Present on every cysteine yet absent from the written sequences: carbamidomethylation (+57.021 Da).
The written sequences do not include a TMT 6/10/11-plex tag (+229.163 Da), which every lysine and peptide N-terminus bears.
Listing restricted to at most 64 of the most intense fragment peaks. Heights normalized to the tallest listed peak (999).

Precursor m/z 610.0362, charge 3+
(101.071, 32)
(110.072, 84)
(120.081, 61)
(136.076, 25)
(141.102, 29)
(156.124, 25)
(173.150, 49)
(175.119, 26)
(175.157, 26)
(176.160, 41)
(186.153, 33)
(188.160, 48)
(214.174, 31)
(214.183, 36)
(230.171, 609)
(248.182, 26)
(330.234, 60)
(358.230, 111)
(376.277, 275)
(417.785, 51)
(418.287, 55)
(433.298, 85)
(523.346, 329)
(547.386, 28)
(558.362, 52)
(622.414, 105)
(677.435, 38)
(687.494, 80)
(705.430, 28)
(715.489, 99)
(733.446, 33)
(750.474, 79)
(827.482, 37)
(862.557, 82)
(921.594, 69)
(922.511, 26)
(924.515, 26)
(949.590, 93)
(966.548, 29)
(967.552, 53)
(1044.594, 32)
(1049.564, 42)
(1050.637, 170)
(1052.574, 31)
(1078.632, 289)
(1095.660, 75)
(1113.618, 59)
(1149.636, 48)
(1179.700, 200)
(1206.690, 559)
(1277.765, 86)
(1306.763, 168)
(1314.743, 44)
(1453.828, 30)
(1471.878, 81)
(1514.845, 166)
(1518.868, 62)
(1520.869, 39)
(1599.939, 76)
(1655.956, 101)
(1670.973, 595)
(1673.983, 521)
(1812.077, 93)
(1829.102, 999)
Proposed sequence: QKFSEQVFK (99%)
Molecular formula: C77[13C]12H141N16[15N]3O21 | Calculated monoisotopic mass: 1827.0863 Da | Matched intensity: 42% | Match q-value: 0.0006 | Protein: Flotillin-1 (FLOT1, O75955) | Protein positions: 125-133 | Observed mass: 1827.087 Da | Stretches of unproven order: none
Annotated peaks: cleaved tag = 230.171, b6 = 1206.690, y2 = 523.346, b5 = 1078.632, y1 = 376.277, a5 = 1050.637, b1 = 358.230, y3 = 622.414, b2 = 715.489, b4 = 949.590, b3 = 862.557, a2 = 687.494, y4 = 750.474, a4 = 921.594, immonium F = 120.081, a1 = 330.234, y7 = 1113.618, y4-NH3 = 733.446, immonium Q = 101.071, y6 = 966.548

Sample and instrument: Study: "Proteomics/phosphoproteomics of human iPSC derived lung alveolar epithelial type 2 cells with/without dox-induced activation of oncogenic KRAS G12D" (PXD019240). The biological source of the sample is Homo sapiens. The sample: strain: iPSC line with NKX2-1 GFP and SFTPC tdTomato reporters; material: iPSC-derived alveolar epithelial type 2 cells; genotype: doxycycline-inducible KRAS G12D in AAVS1; extract: whole proteome; tmt mix: doxycycline vs vehicle. Enzyme: trypsin. Acquisition instrument: Q Exactive HF-X. Fragments with a clear isotope pattern were recalculated as singly charged ions.